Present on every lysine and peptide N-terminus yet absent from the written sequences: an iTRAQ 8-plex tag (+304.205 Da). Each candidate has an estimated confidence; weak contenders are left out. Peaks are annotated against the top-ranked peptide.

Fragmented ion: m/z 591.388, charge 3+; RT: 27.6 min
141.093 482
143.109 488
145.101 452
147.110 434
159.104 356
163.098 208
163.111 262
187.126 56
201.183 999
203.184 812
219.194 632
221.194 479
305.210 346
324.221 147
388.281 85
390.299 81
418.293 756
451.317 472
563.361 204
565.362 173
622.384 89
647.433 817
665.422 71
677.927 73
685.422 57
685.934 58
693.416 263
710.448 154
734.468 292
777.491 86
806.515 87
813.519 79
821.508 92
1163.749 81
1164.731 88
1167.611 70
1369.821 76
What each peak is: 451.317 y1+ +K | 647.433 y3+ +PV | 324.221 y3++ | 677.927 y7++ | 418.293 b1+ +L | 565.362 b2+ +F | 622.384 b3+ +G | 693.416 b4+ +A | 563.361 b5++ +K | 390.299 a1+ | 665.422 a4+ | 305.210 intact tag
Candidates, best first:
#1 LFGAKPVK: 99%
PTMs: only the fixed ones
Elemental formula: C63[13C]21H142N19[15N]3O18
Intensity explained: 33%
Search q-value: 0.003
Residues whose order the peaks leave open: P6-V7

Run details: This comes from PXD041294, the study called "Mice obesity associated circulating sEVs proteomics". The sample: organism: Mus musculus; strain: C57BL/6; material: circulating small extracellular vesicles from blood; extract: ultracentrifugation-purified small extracellular vesicles, tryptic peptides; diet: control diet and high fat diet samples mixed (iTRAQ). The protein sample was treated with trypsin for digestion. Data acquired on Q Exactive.